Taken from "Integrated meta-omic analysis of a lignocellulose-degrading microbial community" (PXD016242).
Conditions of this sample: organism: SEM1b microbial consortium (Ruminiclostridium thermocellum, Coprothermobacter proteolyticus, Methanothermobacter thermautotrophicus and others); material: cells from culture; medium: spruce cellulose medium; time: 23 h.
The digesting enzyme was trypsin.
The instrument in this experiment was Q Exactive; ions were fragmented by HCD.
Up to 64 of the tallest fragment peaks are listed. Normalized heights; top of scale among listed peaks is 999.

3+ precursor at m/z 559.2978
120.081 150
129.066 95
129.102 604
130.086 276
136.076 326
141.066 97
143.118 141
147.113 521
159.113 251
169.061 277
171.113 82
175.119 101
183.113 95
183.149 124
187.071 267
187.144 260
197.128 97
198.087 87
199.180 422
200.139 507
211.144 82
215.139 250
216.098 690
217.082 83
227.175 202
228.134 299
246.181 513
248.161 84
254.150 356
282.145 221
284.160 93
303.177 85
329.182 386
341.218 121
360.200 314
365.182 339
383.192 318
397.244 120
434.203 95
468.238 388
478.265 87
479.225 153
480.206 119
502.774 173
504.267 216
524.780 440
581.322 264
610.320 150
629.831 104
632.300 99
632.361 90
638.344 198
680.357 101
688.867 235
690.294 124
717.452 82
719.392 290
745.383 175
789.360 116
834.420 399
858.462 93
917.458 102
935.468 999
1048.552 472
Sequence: EGLTNLLTDSKEEVK (almost certain, 99%)
Mods: none | Calculated mass: 1674.8676 Da | Precursor error: +2.4 ppm | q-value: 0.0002 | Protein match: non-specific protein-tyrosine kinase (Cthe_1363, A3DF66) | Location: 330-344 | Species: Acetivibrio thermocellus | Observed mass: 1674.872 Da | Residues the ladder does not order: E1-G2
Ion assignments:
  129.102 y1-H2O
  130.086 y1-NH3
  143.118 internal-GL-CO
  147.113 y1
  169.061 b2-H2O
  171.113 internal-GL
  187.071 b2
  187.144 internal-LT-CO
  197.128 internal-LT-H2O
  198.087 internal-TN-H2O
  199.180 internal-LL-CO
  200.139 internal-NL-CO
  215.139 internal-LT
  216.098 internal-TN
  217.082 internal-TD
  227.175 internal-LL
  228.134 internal-NL
  246.181 y2
  282.145 b3-H2O
  329.182 internal-LTN
  341.218 internal-NLL
  360.200 y6^2
  383.192 b4-H2O
  468.238 y8^2
  504.267 y4
  524.780 y9^2
  581.322 y10^2
  610.320 b6-H2O
  629.831 y11-NH3^2
  632.361 y5
  638.344 y11^2
  680.357 y12-NH3^2
  688.867 y12^2
  719.392 y6
  834.420 y7
  917.458 y8-H2O
  935.468 y8
  1048.552 y9